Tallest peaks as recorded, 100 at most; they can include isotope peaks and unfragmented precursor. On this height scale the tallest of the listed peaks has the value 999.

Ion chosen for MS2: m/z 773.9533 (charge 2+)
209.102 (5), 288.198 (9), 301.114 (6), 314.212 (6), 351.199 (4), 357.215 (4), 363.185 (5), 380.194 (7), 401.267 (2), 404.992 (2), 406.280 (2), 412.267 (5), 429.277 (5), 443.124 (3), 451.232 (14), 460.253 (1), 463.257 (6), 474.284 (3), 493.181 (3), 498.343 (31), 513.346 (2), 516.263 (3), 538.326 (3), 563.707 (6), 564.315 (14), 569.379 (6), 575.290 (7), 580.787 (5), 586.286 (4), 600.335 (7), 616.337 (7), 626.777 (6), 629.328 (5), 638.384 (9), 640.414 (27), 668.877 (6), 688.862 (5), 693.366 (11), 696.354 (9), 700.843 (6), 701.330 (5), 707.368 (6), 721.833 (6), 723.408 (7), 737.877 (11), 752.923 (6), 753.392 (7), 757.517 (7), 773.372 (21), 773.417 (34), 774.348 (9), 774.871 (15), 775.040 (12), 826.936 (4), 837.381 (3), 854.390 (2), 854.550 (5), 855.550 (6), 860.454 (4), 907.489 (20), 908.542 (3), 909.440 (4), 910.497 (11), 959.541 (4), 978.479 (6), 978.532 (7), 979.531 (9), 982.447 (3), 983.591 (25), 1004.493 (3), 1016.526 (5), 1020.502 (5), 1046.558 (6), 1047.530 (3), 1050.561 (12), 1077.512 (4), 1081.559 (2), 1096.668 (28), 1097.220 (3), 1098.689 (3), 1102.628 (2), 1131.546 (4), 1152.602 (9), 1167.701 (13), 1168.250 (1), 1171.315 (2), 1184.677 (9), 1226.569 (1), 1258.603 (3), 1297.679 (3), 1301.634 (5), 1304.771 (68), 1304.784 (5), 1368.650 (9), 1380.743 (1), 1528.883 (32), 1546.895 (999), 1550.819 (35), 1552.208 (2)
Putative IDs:
- LEHALEK[hydroxyisobutyryl]AAPLLR | 90%
Theoretical neutral mass: 1545.8879 Da; Precursor mass error: +2.7 ppm; Share of listed intensity explained: 71%; Backbone bonds with an ion: 8 of 12; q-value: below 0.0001; Protein: Lipopolysaccharide-responsive and beige-like anchor protein (Lrba, Q9ESE1); Measured neutral mass: 1545.892 Da; Order not fixed by the main ion series: L1-E2, P10-R13
Fragment annotation: 380.194 b(3), 451.232 b(4), 498.343 y(4), 564.315 b(5), 569.379 y(5), 640.414 y(6), 693.366 b(6), 854.550 y(7), 907.489 b(7), 978.532 b(8), 983.591 y(8), 1096.668 y(9), 1167.701 y(10), 1304.771 y(11), 1546.895 p

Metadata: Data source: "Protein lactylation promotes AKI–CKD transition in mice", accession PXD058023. This one is from Mus musculus. The sample: material: kidney. Proteolysis was carried out with trypsin. Instrument | timsTOF Pro. Fragments with a clear isotope pattern were recalculated as singly charged ions.